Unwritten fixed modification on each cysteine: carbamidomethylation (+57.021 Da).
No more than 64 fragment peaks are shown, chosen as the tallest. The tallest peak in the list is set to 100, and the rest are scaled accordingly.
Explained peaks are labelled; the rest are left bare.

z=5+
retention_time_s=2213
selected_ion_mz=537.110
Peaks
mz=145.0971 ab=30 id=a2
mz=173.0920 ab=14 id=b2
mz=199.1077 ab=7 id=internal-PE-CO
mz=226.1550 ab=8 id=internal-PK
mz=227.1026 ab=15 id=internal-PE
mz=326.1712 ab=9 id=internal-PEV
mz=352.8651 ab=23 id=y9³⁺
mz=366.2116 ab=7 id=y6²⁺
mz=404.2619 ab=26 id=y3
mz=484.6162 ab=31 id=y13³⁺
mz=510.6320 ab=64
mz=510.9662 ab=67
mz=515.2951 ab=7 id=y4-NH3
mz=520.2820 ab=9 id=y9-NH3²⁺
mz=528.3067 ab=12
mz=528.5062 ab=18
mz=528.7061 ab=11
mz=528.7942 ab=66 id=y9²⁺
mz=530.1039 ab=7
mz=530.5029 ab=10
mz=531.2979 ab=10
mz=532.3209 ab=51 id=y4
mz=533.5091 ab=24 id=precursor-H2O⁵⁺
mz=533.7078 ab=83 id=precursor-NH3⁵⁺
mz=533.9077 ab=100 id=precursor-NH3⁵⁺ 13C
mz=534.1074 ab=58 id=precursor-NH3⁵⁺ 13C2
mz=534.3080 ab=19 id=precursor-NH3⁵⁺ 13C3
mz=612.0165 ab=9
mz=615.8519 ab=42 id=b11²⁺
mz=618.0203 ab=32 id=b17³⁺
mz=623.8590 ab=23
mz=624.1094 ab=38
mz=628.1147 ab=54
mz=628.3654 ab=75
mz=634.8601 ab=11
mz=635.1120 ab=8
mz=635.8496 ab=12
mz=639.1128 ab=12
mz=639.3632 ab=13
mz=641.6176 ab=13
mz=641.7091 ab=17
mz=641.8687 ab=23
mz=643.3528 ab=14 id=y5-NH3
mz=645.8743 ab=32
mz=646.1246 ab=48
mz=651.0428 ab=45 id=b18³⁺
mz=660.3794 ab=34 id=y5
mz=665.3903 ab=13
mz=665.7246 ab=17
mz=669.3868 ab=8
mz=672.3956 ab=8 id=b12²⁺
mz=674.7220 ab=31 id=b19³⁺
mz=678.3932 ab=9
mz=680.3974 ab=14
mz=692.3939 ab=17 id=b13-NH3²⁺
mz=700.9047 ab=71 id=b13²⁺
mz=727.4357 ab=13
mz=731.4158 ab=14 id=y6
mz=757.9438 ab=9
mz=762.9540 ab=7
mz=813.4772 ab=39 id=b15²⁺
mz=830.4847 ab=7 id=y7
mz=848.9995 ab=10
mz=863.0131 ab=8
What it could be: {"TAATFARRLLELGPKPEVAQQTRK": 0.90}
Chemical formula: C118H201N37O34 | Monoisotopic mass: 2680.5137 Da | Intensity explained: 58% | Backbone bonds with an ion: 10 of 23 | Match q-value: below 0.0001 | Precursor neutral mass: 2680.514 Da | Residues the ladder does not order: T1-A2, A3-E11, P14-K15, P16-E17, T22-K24

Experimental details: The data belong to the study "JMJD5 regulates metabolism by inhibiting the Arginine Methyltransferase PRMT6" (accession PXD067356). The study covers Homo sapiens and Mus musculus. Experimental condition: genotype: JMJD5 wild type. Proteins were proteolysed with trypsin. Tandem mass spectra were obtained on Orbitrap Fusion Lumos by means of HCD fragmentation.